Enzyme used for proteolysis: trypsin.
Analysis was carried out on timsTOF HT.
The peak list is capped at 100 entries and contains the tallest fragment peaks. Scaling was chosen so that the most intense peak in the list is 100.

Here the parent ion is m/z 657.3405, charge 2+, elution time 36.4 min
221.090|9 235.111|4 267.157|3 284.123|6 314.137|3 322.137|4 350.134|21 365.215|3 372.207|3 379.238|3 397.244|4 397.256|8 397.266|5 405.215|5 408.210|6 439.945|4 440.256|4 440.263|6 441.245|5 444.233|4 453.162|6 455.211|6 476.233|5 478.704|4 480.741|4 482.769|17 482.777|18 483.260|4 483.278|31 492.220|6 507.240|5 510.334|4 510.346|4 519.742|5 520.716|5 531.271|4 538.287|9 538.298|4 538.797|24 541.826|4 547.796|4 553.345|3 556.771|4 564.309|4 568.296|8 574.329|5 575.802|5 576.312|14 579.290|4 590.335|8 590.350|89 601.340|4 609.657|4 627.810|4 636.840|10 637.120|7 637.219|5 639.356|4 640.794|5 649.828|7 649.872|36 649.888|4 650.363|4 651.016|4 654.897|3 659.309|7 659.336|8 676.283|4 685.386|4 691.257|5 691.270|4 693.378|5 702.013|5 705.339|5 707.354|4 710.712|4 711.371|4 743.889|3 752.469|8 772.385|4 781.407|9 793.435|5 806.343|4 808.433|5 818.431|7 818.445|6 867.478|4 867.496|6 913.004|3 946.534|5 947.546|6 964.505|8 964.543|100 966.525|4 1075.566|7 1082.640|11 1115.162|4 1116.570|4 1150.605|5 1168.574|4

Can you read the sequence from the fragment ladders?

Precursor m/z 657.3405, charge 2+, neutral mass 1312.666 Da.

Take water plus a proton (19.018) as the start and read the y series from the C-terminus:
y ion 397.256: +378.238 = residues not identified by this step
y ion 510.334: +113.078 = L/I
y ion 752.469: +242.135 = perhaps E + L/I, or K + N (order unknown)
y ion 867.496: +115.027 = D
y ion 964.543: +97.047 = P
y ion 1150.605: +186.062 = perhaps W, or A + D, or E + G (order unknown)
Remaining mass between the last y ion and MH+: 163.07 = Y

b ladder, read from the N-terminal end, beginning with a proton (1.007):
b2 221.090: +220.083 = perhaps G + Y (order unknown)
b3 350.134: +129.044 = E
b ion 691.257: +341.123 = residues not identified by this step

Across the two ladders, b 221.090 to the complement of y 1150.605: 57.01 = G
Across the two ladders, b 691.257 to the complement of y 752.469: 129.04 = E
Across the two ladders, b 691.257 to the complement of y 510.334: 113.09 = L/I

What the steps support is YGEPDELL[378.238 Da]; they leave the rest open. Leu and Ile weigh the same, so both are written L.

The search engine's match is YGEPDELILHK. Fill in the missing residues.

LHK accounts for the 378.238 gap (calc. 378.238).
Its calculated mass is 1312.666 Da, and the precursor gives 1312.666.

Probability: 0.99
Interpreted peaks: 221.09 (b2), 284.12 (int(GEP)), 322.14 (a3), 350.13 (b3), 397.26 (y3), 455.21 (int(PDEL)), 482.78 (y8²⁺), 510.33 (y4), 538.29 (y9-H2O²⁺), 568.30 (int(PDELI)), 575.80 (y10²⁺), 691.26 (b6), 752.47 (y6), 867.50 (y7), 946.53 (y8-H2O), 947.55 (y8-H2O 13C), 964.54 (y8), 1075.57 (y9-H2O), 1150.61 (y10)